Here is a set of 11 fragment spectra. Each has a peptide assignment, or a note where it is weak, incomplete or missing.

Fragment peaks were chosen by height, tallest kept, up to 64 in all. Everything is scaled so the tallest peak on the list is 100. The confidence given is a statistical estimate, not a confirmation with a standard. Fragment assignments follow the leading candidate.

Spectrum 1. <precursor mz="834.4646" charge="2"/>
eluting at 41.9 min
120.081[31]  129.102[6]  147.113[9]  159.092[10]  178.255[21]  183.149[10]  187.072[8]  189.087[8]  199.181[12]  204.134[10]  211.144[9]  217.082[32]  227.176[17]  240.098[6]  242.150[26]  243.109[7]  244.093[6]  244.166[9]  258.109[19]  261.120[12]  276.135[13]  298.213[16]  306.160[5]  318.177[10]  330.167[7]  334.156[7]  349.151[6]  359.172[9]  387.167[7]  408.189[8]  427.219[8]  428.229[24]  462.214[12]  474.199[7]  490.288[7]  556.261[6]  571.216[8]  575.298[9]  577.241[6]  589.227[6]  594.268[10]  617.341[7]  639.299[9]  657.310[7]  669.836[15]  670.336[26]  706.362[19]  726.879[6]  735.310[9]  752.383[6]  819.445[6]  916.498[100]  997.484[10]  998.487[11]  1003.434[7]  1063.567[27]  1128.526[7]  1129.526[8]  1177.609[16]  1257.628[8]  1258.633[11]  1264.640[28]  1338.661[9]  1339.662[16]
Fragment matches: 129.102 = y1-H2O | 147.113 = y1 | 199.181 = a2 | 227.176 = b2 | 244.166 = y2 | 298.213 = b3 | 1257.628 = y11 | 1258.633 = y11 isotope
Best match: LLALSQQEELADLPK [0.75]; something else [0.25]
Observed mass: 1666.915 Da

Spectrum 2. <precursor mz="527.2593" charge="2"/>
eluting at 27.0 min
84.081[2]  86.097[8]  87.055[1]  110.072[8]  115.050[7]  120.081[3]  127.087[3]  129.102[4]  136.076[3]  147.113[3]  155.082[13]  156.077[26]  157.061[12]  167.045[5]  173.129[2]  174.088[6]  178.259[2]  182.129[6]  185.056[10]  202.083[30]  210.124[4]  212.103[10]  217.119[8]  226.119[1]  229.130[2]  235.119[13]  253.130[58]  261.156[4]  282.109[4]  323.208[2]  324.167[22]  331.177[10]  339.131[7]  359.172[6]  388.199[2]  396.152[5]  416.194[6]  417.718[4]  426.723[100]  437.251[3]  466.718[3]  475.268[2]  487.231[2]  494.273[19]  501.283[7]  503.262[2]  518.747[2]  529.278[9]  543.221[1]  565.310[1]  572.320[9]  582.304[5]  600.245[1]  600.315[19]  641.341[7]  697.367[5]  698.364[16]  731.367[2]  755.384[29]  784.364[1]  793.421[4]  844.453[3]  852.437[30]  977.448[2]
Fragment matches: 86.097 = L/I immonium | 87.055 = N immonium | 110.072 = H immonium | 115.050 = internal-GG | 120.081 = F immonium | 127.087 = internal-PG-CO | 155.082 = internal-PG | 156.077 = y1 | 174.088 = a2 | 185.056 = b2-NH3 | 202.083 = b2 | 212.103 = internal-NP | 235.119 = y2-H2O | 253.130 = y2 | 282.109 = b3-NH3 | 324.167 = y3 | 339.131 = b4-NH3 | 359.172 = internal-PGGF | 396.152 = b5-NH3 | 416.194 = internal-PGGFG | 426.723 = y9^2+ | 437.251 = y4 | 494.273 = y5 | 518.747 = prec-NH3^2+ | 529.278 = internal-PGGFGI | 543.221 = b6-NH3 | 600.245 = b7-NH3 | 641.341 = y6 | 698.364 = y7 | 755.384 = y8 | 784.364 = b9-NH3 | 852.437 = y9
Best match: SNPGGFGIAPH [0.98]
Calculated mass: 1052.5039 Da | Backbone bonds with an ion: 9 of 10 | Taxon: Homo sapiens | Observed mass: 1052.504 Da

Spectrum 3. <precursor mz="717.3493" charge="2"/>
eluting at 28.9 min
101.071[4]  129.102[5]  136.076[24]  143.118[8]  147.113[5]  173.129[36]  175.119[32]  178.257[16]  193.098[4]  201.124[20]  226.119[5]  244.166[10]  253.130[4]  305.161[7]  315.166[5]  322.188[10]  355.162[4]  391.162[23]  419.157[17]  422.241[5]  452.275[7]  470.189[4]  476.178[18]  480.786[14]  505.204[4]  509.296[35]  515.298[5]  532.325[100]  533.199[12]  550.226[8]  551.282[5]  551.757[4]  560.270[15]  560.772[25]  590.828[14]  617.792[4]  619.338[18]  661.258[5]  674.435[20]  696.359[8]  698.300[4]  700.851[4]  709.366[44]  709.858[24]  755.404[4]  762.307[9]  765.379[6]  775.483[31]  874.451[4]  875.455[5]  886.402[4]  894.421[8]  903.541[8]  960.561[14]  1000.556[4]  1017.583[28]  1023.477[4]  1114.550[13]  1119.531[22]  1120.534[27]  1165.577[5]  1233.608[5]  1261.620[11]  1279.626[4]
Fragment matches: 101.071 = Q immonium | 129.102 = y1-H2O | 147.113 = y1 | 173.129 = a2 | 201.124 = b2 | 315.166 = b3 | 422.241 = y3 | 551.282 = y4 | 551.757 = y9-NH3^2+ | 560.270 = y9^2+ | 765.379 = y6 | 894.421 = y7 | 1119.531 = y9 | 1120.534 = y9 isotope
Best match: SLNPQEDVEFQK [0.95]
Calculated mass: 1432.6834 Da | Backbone bonds with an ion: 7 of 11 | Taxon: Homo sapiens | Observed mass: 1432.684 Da

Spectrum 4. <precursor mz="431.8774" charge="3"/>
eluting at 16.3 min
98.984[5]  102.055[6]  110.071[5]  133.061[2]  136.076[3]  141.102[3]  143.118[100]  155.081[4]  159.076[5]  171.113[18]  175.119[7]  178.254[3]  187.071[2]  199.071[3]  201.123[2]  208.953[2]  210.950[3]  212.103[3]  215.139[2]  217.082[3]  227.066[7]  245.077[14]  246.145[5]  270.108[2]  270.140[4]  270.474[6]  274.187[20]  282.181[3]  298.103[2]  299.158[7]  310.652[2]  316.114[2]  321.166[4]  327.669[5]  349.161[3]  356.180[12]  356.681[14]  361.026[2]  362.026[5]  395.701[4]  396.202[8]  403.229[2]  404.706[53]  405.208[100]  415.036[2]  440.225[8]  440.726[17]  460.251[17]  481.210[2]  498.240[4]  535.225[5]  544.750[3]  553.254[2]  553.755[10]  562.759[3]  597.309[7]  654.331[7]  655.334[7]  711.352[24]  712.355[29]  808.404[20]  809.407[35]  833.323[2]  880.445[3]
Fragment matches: 102.055 = E immonium | 110.071 = H immonium | 143.118 = a2 | 155.081 = internal-PG | 159.076 = internal-DA-CO | 171.113 = b2 | 175.119 = y1 | 187.071 = internal-DA | 212.103 = internal-PGG | 217.082 = internal-ED-CO | 227.066 = internal-ED-H2O | 245.077 = internal-ED | 274.187 = y2 | 298.103 = internal-EDA-H2O | 299.158 = y5^2+ | 316.114 = internal-EDA | 327.669 = y6^2+ | 349.161 = internal-PGGH | 356.180 = y7^2+ | 395.701 = y8-H2O^2+ | 403.229 = y3 | 404.706 = y8^2+ | 440.225 = y9^2+ | 460.251 = y4 | 535.225 = internal-PGGHGE | 553.254 = y11-H2O^2+ | 597.309 = y5 | 654.331 = y6 | 711.352 = y7 | 808.404 = y8
Best match: GLEDAPGGHGEVR [0.99]
Calculated mass: 1292.6109 Da | Backbone bonds with an ion: 10 of 12 | Taxon: Homo sapiens | Observed mass: 1292.610 Da

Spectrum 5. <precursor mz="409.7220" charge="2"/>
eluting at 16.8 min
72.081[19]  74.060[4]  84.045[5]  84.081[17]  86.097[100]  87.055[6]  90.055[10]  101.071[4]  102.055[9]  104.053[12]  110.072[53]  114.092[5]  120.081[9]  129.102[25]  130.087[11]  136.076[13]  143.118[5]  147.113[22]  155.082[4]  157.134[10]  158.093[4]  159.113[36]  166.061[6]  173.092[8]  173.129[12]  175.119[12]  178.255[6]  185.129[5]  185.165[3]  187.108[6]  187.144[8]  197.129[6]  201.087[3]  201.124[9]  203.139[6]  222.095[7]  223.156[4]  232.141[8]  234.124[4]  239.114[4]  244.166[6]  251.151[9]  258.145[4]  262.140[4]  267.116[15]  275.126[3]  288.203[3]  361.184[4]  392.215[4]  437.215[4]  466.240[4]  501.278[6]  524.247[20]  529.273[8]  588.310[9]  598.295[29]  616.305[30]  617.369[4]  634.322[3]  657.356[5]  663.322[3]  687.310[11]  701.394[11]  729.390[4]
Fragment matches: no assignments
Best match: unassigned
Observed mass: 817.429 Da

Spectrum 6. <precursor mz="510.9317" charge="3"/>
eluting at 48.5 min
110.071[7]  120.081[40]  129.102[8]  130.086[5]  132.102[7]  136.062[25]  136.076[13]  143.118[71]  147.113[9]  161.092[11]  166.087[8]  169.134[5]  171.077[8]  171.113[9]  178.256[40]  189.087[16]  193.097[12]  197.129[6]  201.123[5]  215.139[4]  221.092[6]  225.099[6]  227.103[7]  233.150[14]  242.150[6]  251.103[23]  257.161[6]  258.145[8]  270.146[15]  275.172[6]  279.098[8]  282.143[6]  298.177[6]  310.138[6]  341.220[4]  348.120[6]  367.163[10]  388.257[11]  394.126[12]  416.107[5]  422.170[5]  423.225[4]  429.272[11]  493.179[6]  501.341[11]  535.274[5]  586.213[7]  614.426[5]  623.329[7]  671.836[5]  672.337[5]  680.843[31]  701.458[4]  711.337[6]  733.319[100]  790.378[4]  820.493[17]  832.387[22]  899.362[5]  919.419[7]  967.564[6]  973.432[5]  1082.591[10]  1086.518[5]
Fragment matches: 120.081 = F immonium | 129.102 = y1-H2O | 130.086 = y1-NH3 | 136.076 = Y immonium | 143.118 = a2 | 147.113 = y1 | 171.113 = b2 | 257.161 = y2-H2O | 258.145 = a3 | 275.172 = y2 | 298.177 = internal-PSL | 388.257 = y3 | 416.107 = internal-DYD[Cation:Na] | 501.341 = y4 | 586.213 = b5 | 614.426 = y5 | 623.329 = y10^2+ | 671.836 = y11-H2O^2+ | 672.337 = y11-NH3^2+ | 680.843 = y11^2+ | 701.458 = y6 | 899.362 = b8-H2O | 1082.591 = y9
Best match: GIDYDFPSLILQK with a sodium ion in place of a proton (+21.982 Da) (unlocalised) [0.90]
Taxon: Homo sapiens | Observed mass: 1529.773 Da

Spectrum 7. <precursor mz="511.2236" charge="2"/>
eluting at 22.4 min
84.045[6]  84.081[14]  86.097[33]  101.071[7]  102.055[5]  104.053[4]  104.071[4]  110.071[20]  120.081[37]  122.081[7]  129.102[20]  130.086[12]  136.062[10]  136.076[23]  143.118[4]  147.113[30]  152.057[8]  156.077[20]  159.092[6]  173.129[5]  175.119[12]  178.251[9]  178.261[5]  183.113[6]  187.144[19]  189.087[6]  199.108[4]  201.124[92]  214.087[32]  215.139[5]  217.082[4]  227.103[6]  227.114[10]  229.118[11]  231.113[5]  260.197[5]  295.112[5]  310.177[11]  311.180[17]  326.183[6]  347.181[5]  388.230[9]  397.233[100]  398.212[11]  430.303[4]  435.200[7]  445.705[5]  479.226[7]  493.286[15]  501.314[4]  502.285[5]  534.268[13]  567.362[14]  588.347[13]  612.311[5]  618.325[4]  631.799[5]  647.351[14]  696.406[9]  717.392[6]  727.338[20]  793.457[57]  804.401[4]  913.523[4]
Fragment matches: 84.045 = Q-NH3 immonium | 101.071 = Q immonium | 104.053 = M immonium | 110.071 = H immonium | 120.081 = F immonium | 156.077 = y1 | 227.114 = y2 | 231.113 = b2-CH4SO | 295.112 = b2 | 326.183 = y3 | 479.226 = prec-CH4SO^2+ | 612.311 = y6 | 727.338 = y7
Best match: FM[Oxidation]DSAQVAH [0.75]; something else [0.25]
Observed mass: 1020.433 Da

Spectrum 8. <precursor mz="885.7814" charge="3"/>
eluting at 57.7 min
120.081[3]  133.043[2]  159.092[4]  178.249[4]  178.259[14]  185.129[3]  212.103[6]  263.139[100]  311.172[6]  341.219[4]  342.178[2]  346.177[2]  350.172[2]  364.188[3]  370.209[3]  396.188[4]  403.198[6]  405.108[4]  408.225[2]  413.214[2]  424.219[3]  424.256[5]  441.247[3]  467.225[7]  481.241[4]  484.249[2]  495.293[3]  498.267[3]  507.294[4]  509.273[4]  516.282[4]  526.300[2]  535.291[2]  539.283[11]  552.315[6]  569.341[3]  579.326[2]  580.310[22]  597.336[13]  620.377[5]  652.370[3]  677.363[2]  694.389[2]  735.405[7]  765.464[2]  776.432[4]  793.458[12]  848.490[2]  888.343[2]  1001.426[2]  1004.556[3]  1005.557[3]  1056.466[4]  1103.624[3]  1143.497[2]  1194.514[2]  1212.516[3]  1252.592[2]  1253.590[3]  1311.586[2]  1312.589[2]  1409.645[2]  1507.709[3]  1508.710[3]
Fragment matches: 120.081 = F immonium | 133.043 = C(cam) immonium | 185.129 = b2 | 212.103 = internal-PN | 263.139 = y2 | 311.172 = internal-VPN | 342.178 = internal-NAGV | 346.177 = y3-H2O | 364.188 = y3 | 370.209 = b4 | 403.198 = y4-H2O | 405.108 = internal-C[Carbamidomethyl]ED | 408.225 = internal-PVPN | 424.219 = b5-NH3 | 424.256 = internal-PNVL | 441.247 = b5 | 481.241 = b6-NH3 | 498.267 = b6 | 507.294 = internal-PVPNV | 516.282 = y5-H2O | 539.283 = internal-PNVLD | 569.341 = a7 | 579.326 = b7-H2O | 580.310 = b7-NH3 | 597.336 = b7 | 620.377 = internal-PVPNVL | 652.370 = internal-PNVLDL | 677.363 = b8-NH3 | 694.389 = b8 | 765.464 = a9 | 776.432 = b9-NH3 | 793.458 = b9 | 1004.556 = b11 | 1005.557 = b11 isotope | 1103.624 = b12
Best match: ALANAGVPVPNVLDLC[Carbamidomethyl]EDSSVIGTPF [0.90]
Calculated mass: 2654.3262 Da | Backbone bonds with an ion: 11 of 25 | Taxon: Homo sapiens | Observed mass: 2654.322 Da

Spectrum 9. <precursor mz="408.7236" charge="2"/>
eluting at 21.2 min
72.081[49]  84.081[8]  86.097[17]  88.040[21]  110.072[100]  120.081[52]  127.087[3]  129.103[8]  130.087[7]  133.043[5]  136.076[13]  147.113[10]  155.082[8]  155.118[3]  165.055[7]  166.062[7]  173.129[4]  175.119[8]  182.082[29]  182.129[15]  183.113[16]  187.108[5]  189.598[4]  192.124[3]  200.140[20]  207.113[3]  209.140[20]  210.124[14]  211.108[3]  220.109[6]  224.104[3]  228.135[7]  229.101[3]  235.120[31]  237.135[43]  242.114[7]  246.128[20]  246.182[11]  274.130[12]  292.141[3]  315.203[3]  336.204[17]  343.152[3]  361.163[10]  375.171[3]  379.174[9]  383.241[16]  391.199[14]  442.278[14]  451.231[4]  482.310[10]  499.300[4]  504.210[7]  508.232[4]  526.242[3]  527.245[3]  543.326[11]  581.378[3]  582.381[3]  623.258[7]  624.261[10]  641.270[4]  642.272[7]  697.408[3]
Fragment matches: no assignments
Best match: unidentified
Observed mass: 815.433 Da

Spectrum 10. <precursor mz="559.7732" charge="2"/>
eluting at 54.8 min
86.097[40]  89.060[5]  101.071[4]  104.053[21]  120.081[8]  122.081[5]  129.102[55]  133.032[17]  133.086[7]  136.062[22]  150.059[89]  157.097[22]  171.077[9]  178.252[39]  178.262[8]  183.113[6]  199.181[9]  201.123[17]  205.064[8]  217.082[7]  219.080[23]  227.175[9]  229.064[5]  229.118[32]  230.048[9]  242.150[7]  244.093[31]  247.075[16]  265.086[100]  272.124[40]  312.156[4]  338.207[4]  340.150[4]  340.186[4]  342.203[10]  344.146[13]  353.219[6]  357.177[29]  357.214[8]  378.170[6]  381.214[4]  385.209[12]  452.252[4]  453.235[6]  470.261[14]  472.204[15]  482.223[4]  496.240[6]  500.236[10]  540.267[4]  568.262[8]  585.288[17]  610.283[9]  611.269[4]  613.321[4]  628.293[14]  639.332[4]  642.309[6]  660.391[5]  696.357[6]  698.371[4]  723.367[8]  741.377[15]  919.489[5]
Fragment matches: 86.097 = L/I immonium | 101.071 = Q immonium | 104.053 = M immonium | 129.102 = a2 | 150.059 = y1 | 157.097 = b2 | 199.181 = internal-LL-CO | 201.123 = internal-DL-CO | 227.175 = internal-LL | 229.118 = internal-DL | 242.150 = internal-QL | 244.093 = internal-DQ | 247.075 = y2-H2O | 265.086 = y2 | 272.124 = b3 | 342.203 = internal-LLD | 344.146 = internal-DLD | 357.177 = internal-LDQ | 357.214 = a4 | 378.170 = y3 | 385.209 = b4 | 470.261 = internal-LDQL | 472.204 = internal-DLDQ | 482.223 = b5-H2O | 500.236 = b5 | 610.283 = b6-H2O | 611.269 = b6-NH3 | 628.293 = b6 | 723.367 = b7-H2O | 741.377 = b7
Best match: GVDLDQLLDM [0.99]
Calculated mass: 1117.5325 Da | Backbone bonds with an ion: 8 of 9 | Taxon: Homo sapiens | Observed mass: 1117.532 Da

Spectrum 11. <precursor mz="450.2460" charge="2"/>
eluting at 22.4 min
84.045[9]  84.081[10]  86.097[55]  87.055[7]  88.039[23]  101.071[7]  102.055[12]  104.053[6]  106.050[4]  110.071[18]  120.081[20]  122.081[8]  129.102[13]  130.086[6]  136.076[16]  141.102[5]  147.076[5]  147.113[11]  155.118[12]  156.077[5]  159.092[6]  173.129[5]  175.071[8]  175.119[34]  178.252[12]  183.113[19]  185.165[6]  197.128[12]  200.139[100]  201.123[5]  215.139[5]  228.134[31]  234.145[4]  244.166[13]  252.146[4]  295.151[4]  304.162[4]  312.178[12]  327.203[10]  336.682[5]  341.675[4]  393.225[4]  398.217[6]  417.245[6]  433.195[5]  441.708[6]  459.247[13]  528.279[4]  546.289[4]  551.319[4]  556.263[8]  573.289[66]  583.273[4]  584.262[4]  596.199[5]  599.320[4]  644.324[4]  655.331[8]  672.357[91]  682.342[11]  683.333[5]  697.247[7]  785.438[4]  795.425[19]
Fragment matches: 86.097 = L/I immonium | 87.055 = a1 | 110.071 = H immonium | 120.081 = F immonium | 175.119 = y1 | 200.139 = a2 | 228.134 = b2 | 295.151 = y2-NH3 | 312.178 = y2 | 327.203 = b3 | 336.682 = y5^2+ | 393.225 = y6^2+ | 459.247 = y3 | 556.263 = y4-NH3 | 573.289 = y4 | 655.331 = y5-NH3 | 672.357 = y5 | 785.438 = y6
Best match: NLVNFHR [0.99]
Calculated mass: 898.4773 Da | Backbone bonds with an ion: 6 of 6 | Taxon: Homo sapiens | Observed mass: 898.477 Da

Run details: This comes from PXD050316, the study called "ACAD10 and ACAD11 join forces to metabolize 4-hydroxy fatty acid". The origin of the sample is Homo sapiens. Conditions of this sample: material: cell lysate affinity pull-down; extract: anti-HA pull-down. Proteolytic enzyme: trypsin. Precursors were fragmented using HCD; instrument: Orbitrap Fusion Lumos.